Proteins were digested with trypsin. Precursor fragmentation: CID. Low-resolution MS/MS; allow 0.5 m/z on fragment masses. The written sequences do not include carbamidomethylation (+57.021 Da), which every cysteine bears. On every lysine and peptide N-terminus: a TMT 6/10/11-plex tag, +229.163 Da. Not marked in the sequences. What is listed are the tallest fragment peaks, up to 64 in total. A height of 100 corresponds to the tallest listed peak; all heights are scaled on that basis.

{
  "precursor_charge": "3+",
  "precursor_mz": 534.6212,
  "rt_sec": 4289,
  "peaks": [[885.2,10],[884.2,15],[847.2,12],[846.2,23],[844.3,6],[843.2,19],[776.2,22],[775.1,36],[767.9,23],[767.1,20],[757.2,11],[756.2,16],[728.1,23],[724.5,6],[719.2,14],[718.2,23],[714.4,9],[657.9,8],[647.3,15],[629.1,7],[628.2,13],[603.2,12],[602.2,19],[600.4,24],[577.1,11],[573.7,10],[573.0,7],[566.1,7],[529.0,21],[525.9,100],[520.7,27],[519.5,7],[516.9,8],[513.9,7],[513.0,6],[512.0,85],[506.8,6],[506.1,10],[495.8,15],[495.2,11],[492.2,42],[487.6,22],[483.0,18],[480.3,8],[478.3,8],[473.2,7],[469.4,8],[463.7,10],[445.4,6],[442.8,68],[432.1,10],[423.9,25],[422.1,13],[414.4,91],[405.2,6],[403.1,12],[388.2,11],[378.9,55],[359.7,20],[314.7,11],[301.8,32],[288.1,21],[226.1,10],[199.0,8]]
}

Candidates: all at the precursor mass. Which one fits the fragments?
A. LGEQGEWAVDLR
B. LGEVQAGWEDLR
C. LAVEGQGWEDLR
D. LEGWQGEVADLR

Answer: B

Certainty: 99%
Fragment annotation:
288.1  y2
403.1  y3
718.2  y5
359.7  y5²⁺
775.1  y6
388.2  y6²⁺
846.2  y7
423.9  y7²⁺
487.6  y8²⁺
628.2  b4
756.2  b5
414.4  b6²⁺
884.2  b7
442.8  b7²⁺
600.4  b9²⁺
657.9  b10²⁺
714.4  b11²⁺
405.2  b6-H2O²⁺
629.1  b4+i
776.2  y6+i
847.2  y7+i
885.2  b7+i